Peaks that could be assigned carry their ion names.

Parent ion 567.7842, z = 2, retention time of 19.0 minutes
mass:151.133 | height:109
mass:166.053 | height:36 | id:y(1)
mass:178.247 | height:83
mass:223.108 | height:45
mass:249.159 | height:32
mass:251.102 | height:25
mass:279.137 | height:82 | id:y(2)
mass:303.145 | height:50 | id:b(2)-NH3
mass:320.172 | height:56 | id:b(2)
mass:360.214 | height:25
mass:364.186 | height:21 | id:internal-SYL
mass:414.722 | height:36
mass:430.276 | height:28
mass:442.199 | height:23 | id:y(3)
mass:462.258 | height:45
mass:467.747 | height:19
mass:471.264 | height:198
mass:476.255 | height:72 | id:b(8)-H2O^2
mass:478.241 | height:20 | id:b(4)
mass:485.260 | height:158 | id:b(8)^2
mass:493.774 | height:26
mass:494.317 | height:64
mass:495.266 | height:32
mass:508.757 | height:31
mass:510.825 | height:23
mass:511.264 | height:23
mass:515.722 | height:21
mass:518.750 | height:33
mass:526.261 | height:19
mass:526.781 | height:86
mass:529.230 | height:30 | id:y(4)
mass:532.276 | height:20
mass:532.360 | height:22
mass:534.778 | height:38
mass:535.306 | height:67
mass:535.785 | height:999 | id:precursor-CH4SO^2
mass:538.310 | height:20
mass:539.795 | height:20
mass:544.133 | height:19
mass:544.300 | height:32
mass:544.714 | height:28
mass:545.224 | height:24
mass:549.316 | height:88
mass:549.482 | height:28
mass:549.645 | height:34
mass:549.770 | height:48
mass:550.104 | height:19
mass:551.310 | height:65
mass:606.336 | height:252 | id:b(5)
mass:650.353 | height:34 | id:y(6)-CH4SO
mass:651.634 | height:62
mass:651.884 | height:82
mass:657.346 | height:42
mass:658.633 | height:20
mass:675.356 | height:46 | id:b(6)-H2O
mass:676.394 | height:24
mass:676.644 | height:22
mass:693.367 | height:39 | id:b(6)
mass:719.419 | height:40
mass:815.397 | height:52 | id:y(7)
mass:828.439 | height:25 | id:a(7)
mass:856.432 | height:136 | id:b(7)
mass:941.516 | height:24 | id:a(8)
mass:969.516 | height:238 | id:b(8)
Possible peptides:
1. YRTGKSYLM[Oxidation] (0.99)
Modifications: oxidation on M9
Intensity explained: 56%
Cleavages seen: 6 of 8
Measured neutral mass: 1133.554 Da

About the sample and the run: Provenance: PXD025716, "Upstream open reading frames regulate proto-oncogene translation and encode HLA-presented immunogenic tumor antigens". organism=Homo sapiens. The sample: material: CD34-enriched hematopoietic progenitor cells from mobilized blood; clinical group: benign (no hematological malignancy); extract: HLA class I peptides (W6/32 immunoaffinity); method: nano-LC-MS/MS, Orbitrap Fusion Lumos, CID, positive. The analysis was done without digesting the sample with a protease. Fragmentation: CID.